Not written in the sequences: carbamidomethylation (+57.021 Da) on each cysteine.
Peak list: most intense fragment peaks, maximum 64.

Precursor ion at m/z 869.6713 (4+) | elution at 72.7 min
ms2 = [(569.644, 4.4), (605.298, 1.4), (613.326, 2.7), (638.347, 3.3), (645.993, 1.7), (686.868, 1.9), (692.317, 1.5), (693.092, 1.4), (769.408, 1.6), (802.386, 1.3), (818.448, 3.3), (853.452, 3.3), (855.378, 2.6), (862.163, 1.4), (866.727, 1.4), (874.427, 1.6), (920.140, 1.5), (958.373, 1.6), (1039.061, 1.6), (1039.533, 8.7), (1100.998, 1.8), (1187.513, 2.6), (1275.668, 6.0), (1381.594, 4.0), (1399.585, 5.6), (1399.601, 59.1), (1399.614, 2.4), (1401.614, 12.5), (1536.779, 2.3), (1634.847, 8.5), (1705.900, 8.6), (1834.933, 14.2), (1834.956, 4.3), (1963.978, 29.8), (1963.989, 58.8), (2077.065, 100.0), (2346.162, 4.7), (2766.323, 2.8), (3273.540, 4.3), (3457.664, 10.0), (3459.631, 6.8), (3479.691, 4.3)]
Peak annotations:
605.30,y6
638.35,b11^2+
686.87,b12^2+
692.32,y7
853.45,b15^2+
855.38,y8
874.43,b24^3+
1101.00,y21^2+
1187.51,y12
1275.67,b11
1381.59,y14-18
1399.60,y14
1634.85,b14
1705.90,b15
1834.93,b16
1963.98,b17
2077.07,b18
2346.16,b21
2766.32,b25-18
Top hit: LDRPEHETLALPYVAEELPN(+0.98)GSTSYSSEANGK (probable, 85%)
Mods: deamidation on N20
Chemical formula: C150H231N39O56
Calculated mass: 3474.6427 Da
Bond coverage: 12 of 31
Order not shown by the fragments: L1-L11, Y13-V14, P19-N20, S22-S24, S27-K32

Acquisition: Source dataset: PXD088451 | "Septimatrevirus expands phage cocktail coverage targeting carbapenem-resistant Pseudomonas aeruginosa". The digest was prepared with trypsin. What were the spectra measured on? timsTOF HT.